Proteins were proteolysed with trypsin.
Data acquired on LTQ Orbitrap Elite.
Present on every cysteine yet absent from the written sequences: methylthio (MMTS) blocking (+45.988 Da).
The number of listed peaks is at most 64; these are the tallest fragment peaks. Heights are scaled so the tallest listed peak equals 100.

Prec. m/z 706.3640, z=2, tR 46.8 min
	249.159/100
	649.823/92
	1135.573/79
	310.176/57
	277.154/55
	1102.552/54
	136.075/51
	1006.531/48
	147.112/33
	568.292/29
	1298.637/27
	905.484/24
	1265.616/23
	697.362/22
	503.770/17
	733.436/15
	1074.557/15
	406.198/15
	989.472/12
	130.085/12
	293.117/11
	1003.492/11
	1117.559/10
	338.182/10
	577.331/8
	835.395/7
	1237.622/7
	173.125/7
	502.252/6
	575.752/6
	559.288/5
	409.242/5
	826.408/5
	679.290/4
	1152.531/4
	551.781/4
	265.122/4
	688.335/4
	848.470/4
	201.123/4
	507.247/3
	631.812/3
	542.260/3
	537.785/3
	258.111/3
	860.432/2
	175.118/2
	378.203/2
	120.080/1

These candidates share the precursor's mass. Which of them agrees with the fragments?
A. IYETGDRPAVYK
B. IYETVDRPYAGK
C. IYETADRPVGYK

A, IYETGDRPAVYK. Matched b and y ion counts: 23 for A, 12 for B and 15 for C.

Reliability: 0.99
Labelled peaks: 147.112 is y1, 310.176 is y2, 409.242 is y3, 577.331 is y5, 733.436 is y6, 848.470 is y7, 905.484 is y8, 1006.531 is y9, 503.770 is y9^2+, 1135.573 is y10, 568.292 is y10^2+, 1298.637 is y11, 649.823 is y11^2+, 277.154 is b2, 406.198 is b3, 507.247 is b4, 679.290 is b6, 835.395 is b7, 1003.492 is b9, 502.252 is b9^2+, 1102.552 is b10, 551.781 is b10^2+, 1265.616 is b11, 130.085 is y1-17, 1117.559 is y10-18, 559.288 is y10-18^2+, 249.159 is a2, 378.203 is a3, 1074.557 is a10, 1237.622 is a11, 697.362 is parent-18^2+, 136.075 is imm. Y